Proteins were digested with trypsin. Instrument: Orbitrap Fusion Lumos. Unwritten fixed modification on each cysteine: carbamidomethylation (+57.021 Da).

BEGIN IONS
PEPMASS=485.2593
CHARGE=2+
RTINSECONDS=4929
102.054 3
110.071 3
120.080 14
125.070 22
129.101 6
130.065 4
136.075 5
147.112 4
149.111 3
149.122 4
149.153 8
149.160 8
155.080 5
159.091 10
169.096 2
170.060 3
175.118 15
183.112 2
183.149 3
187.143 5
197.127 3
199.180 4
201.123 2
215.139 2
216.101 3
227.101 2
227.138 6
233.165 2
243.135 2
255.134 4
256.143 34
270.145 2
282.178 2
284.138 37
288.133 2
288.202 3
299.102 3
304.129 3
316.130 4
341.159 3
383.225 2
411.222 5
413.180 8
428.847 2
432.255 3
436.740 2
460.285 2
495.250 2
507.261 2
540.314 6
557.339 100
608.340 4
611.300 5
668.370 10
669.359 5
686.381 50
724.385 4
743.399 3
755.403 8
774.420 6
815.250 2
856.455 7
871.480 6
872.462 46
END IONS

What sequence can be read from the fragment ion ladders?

Precursor at m/z 485.2593 and 2+, hence neutral mass 968.504 Da.

y ions, from the C-terminus, starting at water plus a proton (19.018):
y1 175.118: +156.100 = R
y2 288.202: +113.084 = L/I
y4 460.285: +172.083 = maybe A + T; order not shown
y5 557.339: +97.054 = P
y6 686.381: +129.042 = E
y7 872.462: +186.081 = W
From the end of the y ladder to the whole peptide (MH+): 97.05 = P

The b ions, taken from the N-terminus, build up from a proton (1.007):
b2 284.138: +283.131 = maybe P + W; order not shown
b3 413.180: +129.042 = E

These singly charged ions give only part of the sequence: PWEP<gap 172.083>LR. L = Leu or Ile.

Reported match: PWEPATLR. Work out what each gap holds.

AT weighs 172.085, for the gap of 172.083.
The peptide's calculated mass is 968.508 Da.

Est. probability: 99%
Annotated peaks: y1 (175.118), y2 (288.202), y4 (460.285), y5 (557.339), y6 (686.381), y7 (872.462), b2 (284.138), b3 (413.180), y5-NH3 (540.314), y6-H2O (668.370), y6-NH3 (669.359), a2 (256.143), int(PA) (169.096), int(TL-CO) (187.143), int(TL-H2O) (197.127), int(TL) (215.139), int(EP) (227.101), int(PAT) (270.145), int(WE-CO) (288.133), int(WE) (316.130), int(PATL) (383.225), immonium E (102.054), immonium W (159.091)